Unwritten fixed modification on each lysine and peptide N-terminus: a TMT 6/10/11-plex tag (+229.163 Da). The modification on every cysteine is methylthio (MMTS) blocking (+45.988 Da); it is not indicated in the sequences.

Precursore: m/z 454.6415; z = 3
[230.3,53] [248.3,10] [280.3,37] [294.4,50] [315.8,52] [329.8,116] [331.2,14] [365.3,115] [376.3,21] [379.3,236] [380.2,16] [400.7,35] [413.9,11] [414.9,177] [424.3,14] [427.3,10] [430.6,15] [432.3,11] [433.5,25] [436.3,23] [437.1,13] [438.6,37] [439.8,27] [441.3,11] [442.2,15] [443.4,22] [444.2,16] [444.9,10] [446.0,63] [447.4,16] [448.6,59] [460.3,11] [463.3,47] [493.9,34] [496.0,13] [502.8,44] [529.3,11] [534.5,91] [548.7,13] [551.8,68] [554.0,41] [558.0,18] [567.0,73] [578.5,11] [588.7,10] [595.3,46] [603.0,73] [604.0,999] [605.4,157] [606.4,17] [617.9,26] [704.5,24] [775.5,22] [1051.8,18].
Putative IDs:
- AKAVASK 95%
Modifications: only the fixed ones
Elemental formula: C53[13C]12H115N12[15N]3O15
Explained intensity: 20%
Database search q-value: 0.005
Source protein: Zinc finger C3H1 domain-containing protein (ZFC3H1, O60293)
Measured neutral mass: 1360.903 Da
Peaks accounted for:
[230.3,53] [?] [248.3,10] [?] [280.3,37] [?] [294.4,50] [?] [315.8,52] [?] [329.8,116] [b2++] [331.2,14] [?] [365.3,115] [b3++] [376.3,21] [y1] [379.3,236] [?] [380.2,16] [?] [400.7,35] [?] [413.9,11] [?] [414.9,177] [b4++] [424.3,14] [?] [427.3,10] [?] [430.6,15] [?] [432.3,11] [?] [433.5,25] [?] [436.3,23] [?] [437.1,13] [?] [438.6,37] [?] [439.8,27] [?] [441.3,11] [?] [442.2,15] [?] [443.4,22] [?] [444.2,16] [?] [444.9,10] [?] [446.0,63] [?] [447.4,16] [?] [448.6,59] [?] [460.3,11] [?] [463.3,47] [y2] [493.9,34] [b6++] [496.0,13] [?] [502.8,44] [?] [529.3,11] [?] [534.5,91] [y3] [548.7,13] [?] [551.8,68] [?] [554.0,41] [?] [558.0,18] [?] [567.0,73] [?] [578.5,11] [?] [588.7,10] [?] [595.3,46] [?] [603.0,73] [?] [604.0,999] [?] [605.4,157] [?] [606.4,17] [?] [617.9,26] [?] [704.5,24] [y5] [775.5,22] [?] [1051.8,18] [?].

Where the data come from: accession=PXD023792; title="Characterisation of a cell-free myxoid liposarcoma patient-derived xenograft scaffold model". The sample analysed here came from Homo sapiens. Recorded for this sample: material: decellularised tumour scaffold; clinical group: myxoid liposarcoma. Protein cleavage by trypsin. Fragment spectra were generated by CID and measured on Orbitrap Fusion. Low-resolution MS/MS; allow 0.5 m/z on fragment masses.